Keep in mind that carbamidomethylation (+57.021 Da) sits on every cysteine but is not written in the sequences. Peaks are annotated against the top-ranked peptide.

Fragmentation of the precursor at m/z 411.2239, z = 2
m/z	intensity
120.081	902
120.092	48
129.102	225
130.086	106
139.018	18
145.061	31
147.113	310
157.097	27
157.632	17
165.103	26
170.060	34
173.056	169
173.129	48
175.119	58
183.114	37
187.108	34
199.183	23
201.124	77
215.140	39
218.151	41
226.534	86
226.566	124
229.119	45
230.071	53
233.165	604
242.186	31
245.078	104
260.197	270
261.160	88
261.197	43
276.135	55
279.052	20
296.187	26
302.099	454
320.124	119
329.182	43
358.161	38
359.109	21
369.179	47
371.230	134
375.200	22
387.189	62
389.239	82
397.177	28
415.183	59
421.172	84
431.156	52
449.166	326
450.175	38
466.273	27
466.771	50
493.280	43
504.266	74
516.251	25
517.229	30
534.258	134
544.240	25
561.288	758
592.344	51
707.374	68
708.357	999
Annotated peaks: {"147.11": "y1+", "260.20": "y2+", "389.24": "y3+", "504.27": "y4+", "561.29": "y5+", "708.36": "y6+", "261.16": "b2+", "129.10": "y1-H2O+", "130.09": "y1-NH3+", "242.19": "y2-H2O+", "371.23": "y3-H2O+", "544.24": "b5-H2O+", "233.17": "a2+", "145.06": "int GD-CO", "173.06": "int GD", "245.08": "int DE", "302.10": "int GDE", "320.12": "int FGD", "358.16": "int DEI", "415.18": "int GDEI", "449.17": "int FGDE", "120.08": "imm F"}
Match: IFGDEIK, very strong
Modifications: none; Chemical formula: C38H60N8O12; Matched intensity: 77%; Cleavages seen: 6 of 6; Order not shown by the fragments: none

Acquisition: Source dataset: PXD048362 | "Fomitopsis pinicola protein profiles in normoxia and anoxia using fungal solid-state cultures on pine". Sample source (organism): Fomitopsis pinicola. Proteins run briefly into SDS-PAGE, excised as a single band, trypsin digested; peptides analysed by LC-MS/MS on an Orbitrap (Q-Exactive HF / Exploris 480). The protease used was trypsin. MS/MS acquired on Orbitrap Exploris 480.